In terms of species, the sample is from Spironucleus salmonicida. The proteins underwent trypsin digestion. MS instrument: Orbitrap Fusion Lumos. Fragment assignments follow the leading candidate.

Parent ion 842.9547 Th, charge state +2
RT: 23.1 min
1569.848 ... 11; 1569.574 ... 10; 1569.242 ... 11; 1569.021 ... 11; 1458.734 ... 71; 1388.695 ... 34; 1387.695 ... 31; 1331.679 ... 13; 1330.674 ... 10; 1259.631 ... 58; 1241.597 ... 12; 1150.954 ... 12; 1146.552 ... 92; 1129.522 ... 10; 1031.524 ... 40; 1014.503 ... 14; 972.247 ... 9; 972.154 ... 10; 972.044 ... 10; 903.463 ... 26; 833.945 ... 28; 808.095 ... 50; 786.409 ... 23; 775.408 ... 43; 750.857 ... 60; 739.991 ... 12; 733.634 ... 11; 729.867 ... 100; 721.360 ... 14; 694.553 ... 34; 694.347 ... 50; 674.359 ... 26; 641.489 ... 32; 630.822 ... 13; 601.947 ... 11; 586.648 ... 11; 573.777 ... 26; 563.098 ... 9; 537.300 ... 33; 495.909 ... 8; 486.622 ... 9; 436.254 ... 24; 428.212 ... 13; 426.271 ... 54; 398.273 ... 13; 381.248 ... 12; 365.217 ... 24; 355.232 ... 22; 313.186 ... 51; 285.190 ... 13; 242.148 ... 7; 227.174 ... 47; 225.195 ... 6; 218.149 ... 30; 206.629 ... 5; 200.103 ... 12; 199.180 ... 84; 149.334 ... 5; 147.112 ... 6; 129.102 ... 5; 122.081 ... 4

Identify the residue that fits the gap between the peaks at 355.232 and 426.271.
A gap of 71.039 fits alanine (A), residue mass 71.037.

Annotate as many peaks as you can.
147.112 is y1 +K; 218.149 is y2 +A; 365.217 is y3 +F; 436.254 is y4 +A; 537.300 is y5 +T; 674.359 is y6 +H; 775.408 is y7 +T; 903.463 is y8 +Q; 1031.524 is y9 +Q; 1146.552 is y10 +D; 573.777 is y10²⁺; 1259.631 is y11 +I; 1330.674 is y12 +A; 1387.695 is y13 +G; 694.347 is y13²⁺; 1458.734 is y14 +A; 729.867 is y14²⁺; 786.409 is y15²⁺ +I; 227.174 is b2 +LI; 355.232 is b4 +AG; 426.271 is b5 +A; 129.102 is y1-H2O; 1014.503 is y9-NH3; 1129.522 is y10-NH3; 721.360 is y14-NH3²⁺; 199.180 is a2; 398.273 is a5; 833.945 is parent-H2O²⁺; 200.103 is int(AGA); 242.148 is int(IAG); 313.186 is int(IAGA); 428.212 is int(AIDQ); 1331.679 is y12+i; 1388.695 is y13+i

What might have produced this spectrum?
* LIAGAIDQQTHTAFAK: 99%

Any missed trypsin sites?
Missed sites: 0.

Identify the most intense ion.
m/z 729.867 is y14²⁺: the last 14 residues (AGAIDQQTHTAFAK), charge 2+.

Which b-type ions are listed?
b2, b4 and b5.

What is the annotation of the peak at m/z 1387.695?
For m/z 1387.695, the assignment is y13: the last 13 residues (GAIDQQTHTAFAK), charge 1+.